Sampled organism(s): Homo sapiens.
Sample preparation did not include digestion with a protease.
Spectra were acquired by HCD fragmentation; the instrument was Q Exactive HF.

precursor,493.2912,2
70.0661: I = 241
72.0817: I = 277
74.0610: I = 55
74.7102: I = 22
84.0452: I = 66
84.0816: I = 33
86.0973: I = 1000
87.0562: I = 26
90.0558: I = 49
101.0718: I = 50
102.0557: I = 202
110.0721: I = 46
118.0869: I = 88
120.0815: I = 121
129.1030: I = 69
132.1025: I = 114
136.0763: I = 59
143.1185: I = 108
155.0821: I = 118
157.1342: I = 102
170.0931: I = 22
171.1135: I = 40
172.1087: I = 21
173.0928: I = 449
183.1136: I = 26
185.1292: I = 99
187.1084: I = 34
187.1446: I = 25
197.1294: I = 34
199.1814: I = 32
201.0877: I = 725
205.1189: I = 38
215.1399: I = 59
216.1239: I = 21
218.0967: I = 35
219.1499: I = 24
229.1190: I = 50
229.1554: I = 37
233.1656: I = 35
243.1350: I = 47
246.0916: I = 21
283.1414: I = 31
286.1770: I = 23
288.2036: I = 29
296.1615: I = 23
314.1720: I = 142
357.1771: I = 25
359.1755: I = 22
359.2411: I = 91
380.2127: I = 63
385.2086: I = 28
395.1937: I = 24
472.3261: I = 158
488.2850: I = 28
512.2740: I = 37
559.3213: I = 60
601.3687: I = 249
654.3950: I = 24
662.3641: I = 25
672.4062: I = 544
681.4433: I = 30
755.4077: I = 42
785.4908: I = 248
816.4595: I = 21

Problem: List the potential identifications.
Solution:
1. AEIAEIARL	0.99

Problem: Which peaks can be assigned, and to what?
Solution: y(1) 132.1025, y(2) 288.2036, y(3) 359.2411, y(4) 472.3261, y(5) 601.3687, y(6) 672.4062, y(7) 785.4908, b(2) 201.0877, b(3) 314.1720, b(4) 385.2086, y(6)-H2O 654.3950, b(3)-H2O 296.1615, a(2) 173.0928, a(3) 286.1770, internal IA-CO 157.1342, internal IA 185.1292, internal EI-CO 215.1399, internal EI 243.1350, imm E-H2O 84.0452, imm L/I 86.0973, imm E 102.0557

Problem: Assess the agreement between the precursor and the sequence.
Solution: Using the theoretical m/z of 493.2875, one obtains an error of +7.6 ppm.

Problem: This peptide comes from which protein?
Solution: Centrosomal protein of 170 kDa protein B (CEP170B, Q9Y4F5), residues 1321 to 1329.

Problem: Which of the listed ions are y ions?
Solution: y1, y2, y3, y4, y5, y6 and y7.